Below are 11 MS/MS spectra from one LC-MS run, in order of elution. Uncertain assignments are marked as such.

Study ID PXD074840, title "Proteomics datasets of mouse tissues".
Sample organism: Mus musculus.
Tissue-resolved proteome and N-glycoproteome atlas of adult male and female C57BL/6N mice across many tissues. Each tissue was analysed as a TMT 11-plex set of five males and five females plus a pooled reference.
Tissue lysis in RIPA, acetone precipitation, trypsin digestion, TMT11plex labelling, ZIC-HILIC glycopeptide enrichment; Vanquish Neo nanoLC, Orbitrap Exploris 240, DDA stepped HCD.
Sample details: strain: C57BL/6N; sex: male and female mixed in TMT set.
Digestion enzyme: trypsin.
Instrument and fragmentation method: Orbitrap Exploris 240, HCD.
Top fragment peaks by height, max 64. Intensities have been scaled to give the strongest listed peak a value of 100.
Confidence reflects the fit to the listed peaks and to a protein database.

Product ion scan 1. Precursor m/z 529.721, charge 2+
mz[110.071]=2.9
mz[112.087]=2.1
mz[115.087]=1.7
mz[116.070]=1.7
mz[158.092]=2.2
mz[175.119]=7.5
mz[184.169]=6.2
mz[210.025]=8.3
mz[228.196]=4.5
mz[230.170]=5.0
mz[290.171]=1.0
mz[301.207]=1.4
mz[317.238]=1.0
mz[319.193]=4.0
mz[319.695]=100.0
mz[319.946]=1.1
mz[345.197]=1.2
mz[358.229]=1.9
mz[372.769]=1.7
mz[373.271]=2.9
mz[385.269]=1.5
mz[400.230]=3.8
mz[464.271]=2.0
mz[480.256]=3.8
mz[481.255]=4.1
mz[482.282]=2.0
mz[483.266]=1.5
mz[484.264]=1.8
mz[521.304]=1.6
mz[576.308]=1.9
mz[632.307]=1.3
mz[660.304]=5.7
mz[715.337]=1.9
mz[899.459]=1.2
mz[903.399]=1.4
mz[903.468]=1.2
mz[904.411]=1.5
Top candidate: not identified

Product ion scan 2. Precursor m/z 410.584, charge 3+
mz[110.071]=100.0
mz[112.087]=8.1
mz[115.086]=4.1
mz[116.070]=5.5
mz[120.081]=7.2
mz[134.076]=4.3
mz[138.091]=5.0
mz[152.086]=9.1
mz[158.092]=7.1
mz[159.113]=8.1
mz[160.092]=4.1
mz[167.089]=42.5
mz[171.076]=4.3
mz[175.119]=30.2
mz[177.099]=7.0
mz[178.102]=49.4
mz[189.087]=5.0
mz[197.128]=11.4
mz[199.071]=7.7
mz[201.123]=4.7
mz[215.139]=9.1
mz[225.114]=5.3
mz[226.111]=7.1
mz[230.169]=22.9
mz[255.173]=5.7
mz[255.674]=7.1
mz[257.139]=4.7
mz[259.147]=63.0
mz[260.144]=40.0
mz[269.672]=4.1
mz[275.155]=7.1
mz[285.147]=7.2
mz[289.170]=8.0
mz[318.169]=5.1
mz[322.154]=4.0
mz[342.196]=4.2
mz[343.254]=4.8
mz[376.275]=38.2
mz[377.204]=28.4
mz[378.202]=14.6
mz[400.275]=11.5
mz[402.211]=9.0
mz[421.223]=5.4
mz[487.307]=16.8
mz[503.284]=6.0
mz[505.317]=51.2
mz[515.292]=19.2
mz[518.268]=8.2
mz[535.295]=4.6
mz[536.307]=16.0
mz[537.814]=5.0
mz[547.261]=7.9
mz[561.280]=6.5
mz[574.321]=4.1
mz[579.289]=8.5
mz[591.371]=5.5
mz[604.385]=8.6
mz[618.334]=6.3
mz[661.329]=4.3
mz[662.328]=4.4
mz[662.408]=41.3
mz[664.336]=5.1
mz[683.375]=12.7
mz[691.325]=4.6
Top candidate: (+229.16)-LSGRRGAQR (very weak, 25%)
Annotated peaks:
mz[110.071]=100.0 ?
mz[112.087]=8.1 Imm-R-NH3
mz[115.086]=4.1 ?
mz[116.070]=5.5 ?
mz[120.081]=7.2 ?
mz[134.076]=4.3 ?
mz[138.091]=5.0 ?
mz[152.086]=9.1 ?
mz[158.092]=7.1 y1-NH3
mz[159.113]=8.1 ?
mz[160.092]=4.1 ?
mz[167.089]=42.5 ?
mz[171.076]=4.3 ?
mz[175.119]=30.2 y1
mz[177.099]=7.0 ?
mz[178.102]=49.4 ?
mz[189.087]=5.0 ?
mz[197.128]=11.4 ?
mz[199.071]=7.7 ?
mz[201.123]=4.7 ?
mz[215.139]=9.1 ?
mz[225.114]=5.3 ?
mz[226.111]=7.1 ?
mz[230.169]=22.9 whole tag
mz[255.173]=5.7 ?
mz[255.674]=7.1 ?
mz[257.139]=4.7 ?
mz[259.147]=63.0 ?
mz[260.144]=40.0 ?
mz[269.672]=4.1 ?
mz[275.155]=7.1 ?
mz[285.147]=7.2 ?
mz[289.170]=8.0 ?
mz[318.169]=5.1 ?
mz[322.154]=4.0 ?
mz[342.196]=4.2 ?
mz[343.254]=4.8 b1
mz[376.275]=38.2 ?
mz[377.204]=28.4 ?
mz[378.202]=14.6 ?
mz[400.275]=11.5 ?
mz[402.211]=9.0 ?
mz[421.223]=5.4 ?
mz[487.307]=16.8 b3
mz[503.284]=6.0 ?
mz[505.317]=51.2 ?
mz[515.292]=19.2 ?
mz[518.268]=8.2 ?
mz[535.295]=4.6 ?
mz[536.307]=16.0 ?
mz[537.814]=5.0 ?
mz[547.261]=7.9 ?
mz[561.280]=6.5 ?
mz[574.321]=4.1 ?
mz[579.289]=8.5 ?
mz[591.371]=5.5 ?
mz[604.385]=8.6 ?
mz[618.334]=6.3 ?
mz[661.329]=4.3 ?
mz[662.328]=4.4 ?
mz[662.408]=41.3 ?
mz[664.336]=5.1 ?
mz[683.375]=12.7 ?
mz[691.325]=4.6 ?

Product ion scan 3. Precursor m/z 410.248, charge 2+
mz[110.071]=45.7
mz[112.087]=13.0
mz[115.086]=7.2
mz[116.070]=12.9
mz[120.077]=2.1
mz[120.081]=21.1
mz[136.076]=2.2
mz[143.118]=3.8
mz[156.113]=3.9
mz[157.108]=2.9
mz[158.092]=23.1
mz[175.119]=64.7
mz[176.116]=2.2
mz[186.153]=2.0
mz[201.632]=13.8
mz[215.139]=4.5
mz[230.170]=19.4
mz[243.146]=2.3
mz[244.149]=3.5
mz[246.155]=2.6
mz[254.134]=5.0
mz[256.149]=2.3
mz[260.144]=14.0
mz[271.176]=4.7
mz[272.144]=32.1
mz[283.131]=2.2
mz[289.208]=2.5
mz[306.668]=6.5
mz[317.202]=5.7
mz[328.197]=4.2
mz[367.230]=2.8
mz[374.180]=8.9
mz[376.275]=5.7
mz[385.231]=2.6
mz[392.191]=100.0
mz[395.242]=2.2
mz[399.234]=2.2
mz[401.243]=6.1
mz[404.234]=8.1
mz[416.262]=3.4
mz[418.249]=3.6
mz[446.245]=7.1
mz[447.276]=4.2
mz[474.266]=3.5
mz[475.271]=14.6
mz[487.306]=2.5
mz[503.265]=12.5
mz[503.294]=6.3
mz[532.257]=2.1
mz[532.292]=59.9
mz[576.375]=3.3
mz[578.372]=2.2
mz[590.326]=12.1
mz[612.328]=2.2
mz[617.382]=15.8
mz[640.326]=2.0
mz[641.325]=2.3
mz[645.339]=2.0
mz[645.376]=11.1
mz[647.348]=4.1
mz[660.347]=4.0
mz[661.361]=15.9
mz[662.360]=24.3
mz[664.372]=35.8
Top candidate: not identified

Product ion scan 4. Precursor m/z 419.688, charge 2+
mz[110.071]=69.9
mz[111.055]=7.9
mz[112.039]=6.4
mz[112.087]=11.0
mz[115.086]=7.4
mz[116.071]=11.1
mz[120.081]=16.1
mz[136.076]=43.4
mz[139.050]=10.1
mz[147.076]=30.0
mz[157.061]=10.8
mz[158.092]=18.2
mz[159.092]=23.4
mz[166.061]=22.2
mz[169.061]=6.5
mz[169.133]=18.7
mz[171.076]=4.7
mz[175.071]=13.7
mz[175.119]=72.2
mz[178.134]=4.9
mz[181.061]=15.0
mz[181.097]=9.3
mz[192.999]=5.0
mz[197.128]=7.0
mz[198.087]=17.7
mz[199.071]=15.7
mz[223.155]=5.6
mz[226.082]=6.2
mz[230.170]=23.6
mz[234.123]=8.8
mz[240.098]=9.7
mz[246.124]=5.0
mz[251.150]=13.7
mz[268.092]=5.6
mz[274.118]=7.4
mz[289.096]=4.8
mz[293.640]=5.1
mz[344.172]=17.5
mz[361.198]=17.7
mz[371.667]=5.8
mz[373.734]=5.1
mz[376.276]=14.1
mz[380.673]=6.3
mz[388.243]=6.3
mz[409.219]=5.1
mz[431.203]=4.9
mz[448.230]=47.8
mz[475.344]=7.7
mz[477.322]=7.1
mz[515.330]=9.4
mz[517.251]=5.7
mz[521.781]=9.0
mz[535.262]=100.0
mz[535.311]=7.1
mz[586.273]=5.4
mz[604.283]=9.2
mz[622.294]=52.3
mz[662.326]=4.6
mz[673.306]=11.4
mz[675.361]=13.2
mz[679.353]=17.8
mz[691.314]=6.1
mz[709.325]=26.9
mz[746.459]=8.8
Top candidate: (+42.01)-SSSSSWR (very strong, 98%)
Modifications: acetylation on the N-terminus; Elemental formula: C34H51N11O14; Intensity explained: 49%; Stretches of unproven order: none
Annotated peaks:
mz[110.071]=69.9 ?
mz[111.055]=7.9 ?
mz[112.039]=6.4 ?
mz[112.087]=11.0 Imm-R-NH3
mz[115.086]=7.4 ?
mz[116.071]=11.1 ?
mz[120.081]=16.1 ?
mz[136.076]=43.4 ?
mz[139.050]=10.1 ?
mz[147.076]=30.0 SS-CO internal
mz[157.061]=10.8 SS-H2O internal
mz[158.092]=18.2 y1-NH3
mz[159.092]=23.4 Imm-W
mz[166.061]=22.2 ?
mz[169.061]=6.5 ?
mz[169.133]=18.7 ?
mz[171.076]=4.7 ?
mz[175.071]=13.7 SS internal
mz[175.119]=72.2 y1
mz[178.134]=4.9 ?
mz[181.061]=15.0 ?
mz[181.097]=9.3 ?
mz[192.999]=5.0 ?
mz[197.128]=7.0 ?
mz[198.087]=17.7 ?
mz[199.071]=15.7 b2-H2O
mz[223.155]=5.6 ?
mz[226.082]=6.2 ?
mz[230.170]=23.6 ?
mz[234.123]=8.8 ?
mz[240.098]=9.7 ?
mz[246.124]=5.0 SW-CO internal
mz[251.150]=13.7 ?
mz[268.092]=5.6 ?
mz[274.118]=7.4 SW internal
mz[289.096]=4.8 ?
mz[293.640]=5.1 ?
mz[344.172]=17.5 y2-NH3
mz[361.198]=17.7 y2
mz[371.667]=5.8 ?
mz[373.734]=5.1 ?
mz[376.276]=14.1 ?
mz[380.673]=6.3 ?
mz[388.243]=6.3 ?
mz[409.219]=5.1 ?
mz[431.203]=4.9 y3-NH3
mz[448.230]=47.8 y3
mz[475.344]=7.7 ?
mz[477.322]=7.1 ?
mz[515.330]=9.4 ?
mz[517.251]=5.7 y4-H2O
mz[521.781]=9.0 ?
mz[535.262]=100.0 y4
mz[535.311]=7.1 ?
mz[586.273]=5.4 ?
mz[604.283]=9.2 y5-H2O
mz[622.294]=52.3 y5
mz[662.326]=4.6 ?
mz[673.306]=11.4 ?
mz[675.361]=13.2 ?
mz[679.353]=17.8 ?
mz[691.314]=6.1 y6-H2O
mz[709.325]=26.9 y6
mz[746.459]=8.8 ?

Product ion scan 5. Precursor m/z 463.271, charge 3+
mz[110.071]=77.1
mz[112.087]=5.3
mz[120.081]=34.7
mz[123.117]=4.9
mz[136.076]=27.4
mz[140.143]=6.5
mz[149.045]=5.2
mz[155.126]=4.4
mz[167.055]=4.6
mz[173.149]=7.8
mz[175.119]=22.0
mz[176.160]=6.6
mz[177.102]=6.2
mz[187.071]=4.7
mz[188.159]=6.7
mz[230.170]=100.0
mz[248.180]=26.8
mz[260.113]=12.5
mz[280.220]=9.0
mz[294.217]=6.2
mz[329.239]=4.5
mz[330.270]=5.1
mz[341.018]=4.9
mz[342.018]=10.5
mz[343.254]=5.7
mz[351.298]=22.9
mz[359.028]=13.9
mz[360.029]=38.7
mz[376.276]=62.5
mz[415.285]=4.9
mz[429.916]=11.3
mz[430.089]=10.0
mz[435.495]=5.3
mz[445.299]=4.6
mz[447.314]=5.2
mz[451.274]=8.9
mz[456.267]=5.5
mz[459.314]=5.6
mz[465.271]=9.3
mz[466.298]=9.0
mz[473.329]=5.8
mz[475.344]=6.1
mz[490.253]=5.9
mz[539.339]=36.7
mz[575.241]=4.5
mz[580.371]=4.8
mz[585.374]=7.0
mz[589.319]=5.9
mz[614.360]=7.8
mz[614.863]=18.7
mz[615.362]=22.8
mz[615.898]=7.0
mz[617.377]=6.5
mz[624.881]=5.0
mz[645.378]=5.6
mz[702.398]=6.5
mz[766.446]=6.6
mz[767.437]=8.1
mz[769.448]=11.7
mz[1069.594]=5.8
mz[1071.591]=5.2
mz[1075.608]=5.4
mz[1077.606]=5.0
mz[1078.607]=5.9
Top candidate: none found

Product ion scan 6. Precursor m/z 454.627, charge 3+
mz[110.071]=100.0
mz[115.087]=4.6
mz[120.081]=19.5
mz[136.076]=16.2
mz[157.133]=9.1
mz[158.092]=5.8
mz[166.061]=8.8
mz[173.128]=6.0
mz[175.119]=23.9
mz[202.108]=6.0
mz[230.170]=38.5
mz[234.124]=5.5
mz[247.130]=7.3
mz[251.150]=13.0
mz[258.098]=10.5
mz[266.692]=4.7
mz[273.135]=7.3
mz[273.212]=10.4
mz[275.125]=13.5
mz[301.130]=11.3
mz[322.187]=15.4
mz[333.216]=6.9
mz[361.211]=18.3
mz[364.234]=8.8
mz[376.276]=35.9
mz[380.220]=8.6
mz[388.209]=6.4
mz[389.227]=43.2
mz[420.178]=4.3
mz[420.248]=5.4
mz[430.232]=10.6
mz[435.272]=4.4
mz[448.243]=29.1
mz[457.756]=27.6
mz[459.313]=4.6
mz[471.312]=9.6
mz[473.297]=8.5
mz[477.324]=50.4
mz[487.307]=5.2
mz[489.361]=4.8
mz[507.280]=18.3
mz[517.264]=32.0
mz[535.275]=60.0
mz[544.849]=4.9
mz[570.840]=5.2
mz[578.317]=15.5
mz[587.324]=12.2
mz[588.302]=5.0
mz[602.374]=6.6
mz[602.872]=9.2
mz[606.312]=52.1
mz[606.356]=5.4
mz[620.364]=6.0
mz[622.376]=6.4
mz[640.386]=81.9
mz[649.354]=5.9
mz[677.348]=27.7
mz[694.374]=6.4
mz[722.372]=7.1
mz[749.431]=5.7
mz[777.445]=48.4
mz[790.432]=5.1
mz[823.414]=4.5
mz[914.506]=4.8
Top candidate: (+229.16)-SK(+229.16)VPAFVR (weak, 40%)
Annotated peaks:
mz[110.071]=100.0 ?
mz[115.087]=4.6 ?
mz[120.081]=19.5 Imm-F
mz[136.076]=16.2 ?
mz[157.133]=9.1 ?
mz[158.092]=5.8 y1-NH3
mz[166.061]=8.8 ?
mz[173.128]=6.0 ?
mz[175.119]=23.9 y1
mz[202.108]=6.0 ?
mz[230.170]=38.5 whole tag
mz[234.124]=5.5 ?
mz[247.130]=7.3 ?
mz[251.150]=13.0 ?
mz[258.098]=10.5 ?
mz[266.692]=4.7 ?
mz[273.135]=7.3 ?
mz[273.212]=10.4 ?
mz[275.125]=13.5 ?
mz[301.130]=11.3 ?
mz[322.187]=15.4 ?
mz[333.216]=6.9 ?
mz[361.211]=18.3 ?
mz[364.234]=8.8 ?
mz[376.276]=35.9 ?
mz[380.220]=8.6 ?
mz[388.209]=6.4 ?
mz[389.227]=43.2 ?
mz[420.178]=4.3 ?
mz[420.248]=5.4 ?
mz[430.232]=10.6 ?
mz[435.272]=4.4 ?
mz[448.243]=29.1 ?
mz[457.756]=27.6 ?
mz[459.313]=4.6 ?
mz[471.312]=9.6 b5^2
mz[473.297]=8.5 ?
mz[477.324]=50.4 ?
mz[487.307]=5.2 ?
mz[489.361]=4.8 ?
mz[507.280]=18.3 ?
mz[517.264]=32.0 ?
mz[535.275]=60.0 ?
mz[544.849]=4.9 b6^2
mz[570.840]=5.2 ?
mz[578.317]=15.5 ?
mz[587.324]=12.2 ?
mz[588.302]=5.0 ?
mz[602.374]=6.6 ?
mz[602.872]=9.2 ?
mz[606.312]=52.1 ?
mz[606.356]=5.4 ?
mz[620.364]=6.0 ?
mz[622.376]=6.4 ?
mz[640.386]=81.9 ?
mz[649.354]=5.9 ?
mz[677.348]=27.7 ?
mz[694.374]=6.4 ?
mz[722.372]=7.1 ?
mz[749.431]=5.7 ?
mz[777.445]=48.4 ?
mz[790.432]=5.1 ?
mz[823.414]=4.5 ?
mz[914.506]=4.8 ?
Another precursor seems to contribute: (+229.16)-MSSAALIHHYTK(+229.16) (4+, m/z 455.01): y1 376.276, b2 448.243, y2 477.324, b3 535.275, b4 606.312, y3 640.386, b5 677.348, y4 777.445, b6 790.432, y5 914.506

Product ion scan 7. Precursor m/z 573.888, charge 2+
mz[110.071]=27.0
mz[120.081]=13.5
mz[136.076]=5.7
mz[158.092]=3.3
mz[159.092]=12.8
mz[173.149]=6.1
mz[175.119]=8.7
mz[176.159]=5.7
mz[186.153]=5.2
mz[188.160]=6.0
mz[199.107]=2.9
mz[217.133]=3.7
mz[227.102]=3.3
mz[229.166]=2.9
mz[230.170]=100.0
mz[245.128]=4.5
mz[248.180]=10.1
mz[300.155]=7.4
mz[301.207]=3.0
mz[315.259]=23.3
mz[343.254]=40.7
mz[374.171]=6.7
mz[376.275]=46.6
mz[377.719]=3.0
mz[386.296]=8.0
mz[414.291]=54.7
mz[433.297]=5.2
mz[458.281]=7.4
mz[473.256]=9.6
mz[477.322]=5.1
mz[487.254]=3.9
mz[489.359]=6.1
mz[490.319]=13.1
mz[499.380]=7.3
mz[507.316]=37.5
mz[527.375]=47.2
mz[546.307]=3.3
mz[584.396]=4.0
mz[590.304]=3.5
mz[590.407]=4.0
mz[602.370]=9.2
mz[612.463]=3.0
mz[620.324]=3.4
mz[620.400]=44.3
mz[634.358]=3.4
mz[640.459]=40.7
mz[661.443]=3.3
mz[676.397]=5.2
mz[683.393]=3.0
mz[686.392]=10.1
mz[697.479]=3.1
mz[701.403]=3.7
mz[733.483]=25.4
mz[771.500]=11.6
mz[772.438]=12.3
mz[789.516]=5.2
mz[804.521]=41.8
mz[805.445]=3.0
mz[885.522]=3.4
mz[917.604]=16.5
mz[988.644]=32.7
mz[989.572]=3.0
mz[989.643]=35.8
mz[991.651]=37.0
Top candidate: no peptide assigned

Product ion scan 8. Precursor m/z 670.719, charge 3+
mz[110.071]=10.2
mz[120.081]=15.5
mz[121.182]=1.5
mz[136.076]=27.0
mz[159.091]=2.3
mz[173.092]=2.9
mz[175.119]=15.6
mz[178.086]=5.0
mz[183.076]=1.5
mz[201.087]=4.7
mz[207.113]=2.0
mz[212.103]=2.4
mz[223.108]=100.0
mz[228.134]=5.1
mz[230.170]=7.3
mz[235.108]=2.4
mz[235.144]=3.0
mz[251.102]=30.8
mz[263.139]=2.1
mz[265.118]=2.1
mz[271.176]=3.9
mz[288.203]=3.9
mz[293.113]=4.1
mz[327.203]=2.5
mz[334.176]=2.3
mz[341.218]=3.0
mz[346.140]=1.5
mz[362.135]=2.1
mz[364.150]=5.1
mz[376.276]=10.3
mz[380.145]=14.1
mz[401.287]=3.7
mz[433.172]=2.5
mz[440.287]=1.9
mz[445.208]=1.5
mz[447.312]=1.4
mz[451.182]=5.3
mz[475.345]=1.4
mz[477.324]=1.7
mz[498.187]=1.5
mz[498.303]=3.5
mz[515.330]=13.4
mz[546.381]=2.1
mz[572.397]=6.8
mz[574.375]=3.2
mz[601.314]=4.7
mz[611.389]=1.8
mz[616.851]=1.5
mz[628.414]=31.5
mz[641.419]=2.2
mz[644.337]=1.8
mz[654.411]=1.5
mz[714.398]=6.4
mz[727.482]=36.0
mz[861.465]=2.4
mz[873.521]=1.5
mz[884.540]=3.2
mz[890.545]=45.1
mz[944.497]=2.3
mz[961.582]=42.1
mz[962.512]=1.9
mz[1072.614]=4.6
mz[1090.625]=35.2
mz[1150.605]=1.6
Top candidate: no peptide assigned

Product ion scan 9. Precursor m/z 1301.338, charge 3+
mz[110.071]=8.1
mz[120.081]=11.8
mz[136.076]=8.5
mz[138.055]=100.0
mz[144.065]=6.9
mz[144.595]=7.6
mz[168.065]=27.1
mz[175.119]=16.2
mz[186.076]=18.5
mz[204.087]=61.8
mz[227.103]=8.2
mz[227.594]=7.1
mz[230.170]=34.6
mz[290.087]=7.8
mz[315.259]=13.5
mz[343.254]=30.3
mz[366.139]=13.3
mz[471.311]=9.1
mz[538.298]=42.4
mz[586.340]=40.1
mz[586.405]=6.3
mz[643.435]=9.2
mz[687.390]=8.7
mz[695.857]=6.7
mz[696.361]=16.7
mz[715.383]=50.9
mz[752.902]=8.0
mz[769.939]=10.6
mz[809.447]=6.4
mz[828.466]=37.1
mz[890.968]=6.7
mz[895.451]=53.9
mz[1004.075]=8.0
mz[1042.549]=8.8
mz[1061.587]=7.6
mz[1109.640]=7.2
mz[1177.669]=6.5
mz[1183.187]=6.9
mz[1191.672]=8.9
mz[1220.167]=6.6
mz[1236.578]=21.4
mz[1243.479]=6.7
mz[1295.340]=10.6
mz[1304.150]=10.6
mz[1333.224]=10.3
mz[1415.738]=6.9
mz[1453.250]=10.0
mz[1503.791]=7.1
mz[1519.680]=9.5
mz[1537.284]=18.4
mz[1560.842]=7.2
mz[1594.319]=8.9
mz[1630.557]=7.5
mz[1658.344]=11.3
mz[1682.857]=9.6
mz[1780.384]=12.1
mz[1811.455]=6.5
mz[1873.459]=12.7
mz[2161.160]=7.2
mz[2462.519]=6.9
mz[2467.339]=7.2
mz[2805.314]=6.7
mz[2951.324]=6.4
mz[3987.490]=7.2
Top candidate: no reliable match

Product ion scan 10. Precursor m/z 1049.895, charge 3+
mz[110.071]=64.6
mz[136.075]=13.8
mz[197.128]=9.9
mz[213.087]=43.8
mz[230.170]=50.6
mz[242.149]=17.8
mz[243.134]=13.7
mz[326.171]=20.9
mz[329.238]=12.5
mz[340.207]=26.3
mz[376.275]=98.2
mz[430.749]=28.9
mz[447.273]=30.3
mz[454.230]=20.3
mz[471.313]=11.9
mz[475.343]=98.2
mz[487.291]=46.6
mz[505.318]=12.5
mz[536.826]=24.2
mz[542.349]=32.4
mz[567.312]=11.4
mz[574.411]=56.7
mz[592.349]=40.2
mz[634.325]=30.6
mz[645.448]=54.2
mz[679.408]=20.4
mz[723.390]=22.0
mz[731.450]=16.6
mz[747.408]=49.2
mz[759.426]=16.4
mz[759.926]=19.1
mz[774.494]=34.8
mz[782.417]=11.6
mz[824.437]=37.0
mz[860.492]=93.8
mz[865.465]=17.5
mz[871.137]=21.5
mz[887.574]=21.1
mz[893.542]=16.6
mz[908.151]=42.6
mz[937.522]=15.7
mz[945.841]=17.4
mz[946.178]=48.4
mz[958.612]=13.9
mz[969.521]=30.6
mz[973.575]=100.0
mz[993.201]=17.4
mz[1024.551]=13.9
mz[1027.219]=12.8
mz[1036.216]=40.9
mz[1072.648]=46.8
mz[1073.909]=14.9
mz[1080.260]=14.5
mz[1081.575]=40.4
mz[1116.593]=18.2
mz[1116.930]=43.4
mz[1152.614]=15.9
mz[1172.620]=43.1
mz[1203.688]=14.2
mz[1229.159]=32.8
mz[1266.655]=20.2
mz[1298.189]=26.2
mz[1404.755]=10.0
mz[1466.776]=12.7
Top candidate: unassigned

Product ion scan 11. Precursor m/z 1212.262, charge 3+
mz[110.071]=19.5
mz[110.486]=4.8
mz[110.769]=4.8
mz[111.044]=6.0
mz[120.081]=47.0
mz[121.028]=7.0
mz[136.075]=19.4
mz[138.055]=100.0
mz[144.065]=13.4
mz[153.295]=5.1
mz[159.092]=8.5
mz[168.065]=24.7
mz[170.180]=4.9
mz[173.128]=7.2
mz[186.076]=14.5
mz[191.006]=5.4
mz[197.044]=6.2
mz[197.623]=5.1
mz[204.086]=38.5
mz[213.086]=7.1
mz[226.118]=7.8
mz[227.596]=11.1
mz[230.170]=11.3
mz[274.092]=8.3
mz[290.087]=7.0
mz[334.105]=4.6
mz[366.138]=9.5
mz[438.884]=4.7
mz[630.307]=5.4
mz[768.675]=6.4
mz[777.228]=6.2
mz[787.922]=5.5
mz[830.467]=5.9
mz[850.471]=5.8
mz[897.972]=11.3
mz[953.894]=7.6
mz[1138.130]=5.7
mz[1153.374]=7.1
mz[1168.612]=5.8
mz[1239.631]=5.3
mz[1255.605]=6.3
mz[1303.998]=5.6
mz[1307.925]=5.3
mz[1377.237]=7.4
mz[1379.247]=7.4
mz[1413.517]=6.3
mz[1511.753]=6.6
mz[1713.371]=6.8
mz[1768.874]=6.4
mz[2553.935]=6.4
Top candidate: not identified